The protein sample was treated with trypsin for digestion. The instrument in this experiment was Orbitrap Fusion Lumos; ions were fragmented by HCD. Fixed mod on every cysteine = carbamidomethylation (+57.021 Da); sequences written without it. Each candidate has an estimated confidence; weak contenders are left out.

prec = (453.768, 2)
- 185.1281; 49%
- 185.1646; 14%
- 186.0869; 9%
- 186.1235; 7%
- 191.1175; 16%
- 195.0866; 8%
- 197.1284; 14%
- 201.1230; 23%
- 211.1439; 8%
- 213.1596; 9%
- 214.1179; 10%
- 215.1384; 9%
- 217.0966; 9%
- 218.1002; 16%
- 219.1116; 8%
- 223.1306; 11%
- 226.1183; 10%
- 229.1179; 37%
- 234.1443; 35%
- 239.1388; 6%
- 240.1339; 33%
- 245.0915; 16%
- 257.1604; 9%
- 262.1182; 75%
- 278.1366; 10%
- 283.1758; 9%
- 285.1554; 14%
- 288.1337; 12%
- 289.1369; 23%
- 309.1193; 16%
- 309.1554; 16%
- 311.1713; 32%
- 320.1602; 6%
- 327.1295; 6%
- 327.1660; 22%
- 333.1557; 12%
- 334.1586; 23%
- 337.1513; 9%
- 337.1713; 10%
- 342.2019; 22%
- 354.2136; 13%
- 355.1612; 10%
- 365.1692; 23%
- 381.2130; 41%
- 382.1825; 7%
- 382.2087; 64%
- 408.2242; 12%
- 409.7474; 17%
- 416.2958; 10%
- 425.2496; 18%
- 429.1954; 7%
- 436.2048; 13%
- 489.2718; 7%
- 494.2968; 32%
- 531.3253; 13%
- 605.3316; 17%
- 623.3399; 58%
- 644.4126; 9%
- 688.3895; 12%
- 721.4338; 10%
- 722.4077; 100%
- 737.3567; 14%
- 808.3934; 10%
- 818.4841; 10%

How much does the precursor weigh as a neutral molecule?
905.521 Da, where the mass equals 2 times (m/z − 1.00728).

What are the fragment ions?
y2: 234.1443
y3: 381.2130
y4: 494.2968
y5: 623.3399
y6: 722.4077
b2: 185.1281
y4-NH3 2+: 239.1388
y5-H2O: 605.3316
internal-LVE: 342.2019
internal-VEIF: 489.2718

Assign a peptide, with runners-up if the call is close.
#1 ALVEIFSK (0.99)